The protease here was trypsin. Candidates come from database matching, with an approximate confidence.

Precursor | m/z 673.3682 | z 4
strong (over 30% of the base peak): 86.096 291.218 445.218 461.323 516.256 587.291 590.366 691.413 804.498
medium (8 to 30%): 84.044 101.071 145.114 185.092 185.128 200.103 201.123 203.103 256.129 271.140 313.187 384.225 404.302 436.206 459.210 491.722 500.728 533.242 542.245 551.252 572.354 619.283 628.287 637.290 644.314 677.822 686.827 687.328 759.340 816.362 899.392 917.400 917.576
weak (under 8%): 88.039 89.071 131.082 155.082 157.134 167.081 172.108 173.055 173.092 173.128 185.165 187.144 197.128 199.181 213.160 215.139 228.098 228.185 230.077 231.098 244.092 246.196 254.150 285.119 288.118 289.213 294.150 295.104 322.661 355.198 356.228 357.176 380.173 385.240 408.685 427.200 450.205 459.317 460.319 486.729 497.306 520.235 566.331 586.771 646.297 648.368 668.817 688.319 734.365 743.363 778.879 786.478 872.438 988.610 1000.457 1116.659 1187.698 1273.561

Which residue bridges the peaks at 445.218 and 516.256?
It works out to 71.038, which fits alanine (A) (residue mass 71.037).

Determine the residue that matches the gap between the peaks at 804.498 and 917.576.
Here the gap is 113.078, a match for leucine or isoleucine (L/I) with its residue mass of 113.084.

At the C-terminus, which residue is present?
Lysine, symbol K.

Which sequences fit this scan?
[iTRAQ4plex]-ANDAAGDGTTTATVLAQAIITEGLK[iTRAQ4plex] - 99%

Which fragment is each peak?
291.218 (y1), 404.302 (y2), 461.323 (y3), 590.366 (y4), 691.413 (y5), 804.498 (y6), 917.576 (y7), 988.610 (y8), 1116.659 (y9), 1187.698 (y10), 786.478 (y14^2), 445.218 (b3), 516.256 (b4), 587.291 (b5), 644.314 (b6), 759.340 (b7), 816.362 (b8), 917.400 (b9), 572.354 (y4-18), 427.200 (b3-18), 899.392 (b9-18), 1000.457 (b10-18), 1273.561 (b13-18), 155.082 (internal TA-18), 157.134 (internal LA-28), 172.108 (internal AQ-28), 173.055 (internal GD), 173.092 (internal TA), 173.128 (internal TV-28), 185.092 (internal TT-18), 185.128 (internal LA), 185.165 (internal VL-28), 187.144 (internal IT-28), 197.128 (internal IT-18), 200.103 (internal AQ), 201.123 (internal TV), 203.103 (internal TT), 213.160 (internal VL), 215.139 (internal IT), 230.077 (internal ND), 231.098 (internal TE), 244.092 (internal AGD), 271.140 (internal AQA), 288.118 (internal TEG), 313.187 (internal LAQ), 384.225 (internal LAQA), 84.044 (imm. E-18), 86.096 (imm. L/I), 88.039 (imm. D), 101.071 (imm. Q)

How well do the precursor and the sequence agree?
Calculated m/z: 673.3667; error: +2.2 ppm.

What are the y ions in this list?
y1, y2, y3, y4, y5, y6, y7, y8, y9, y10 and y14.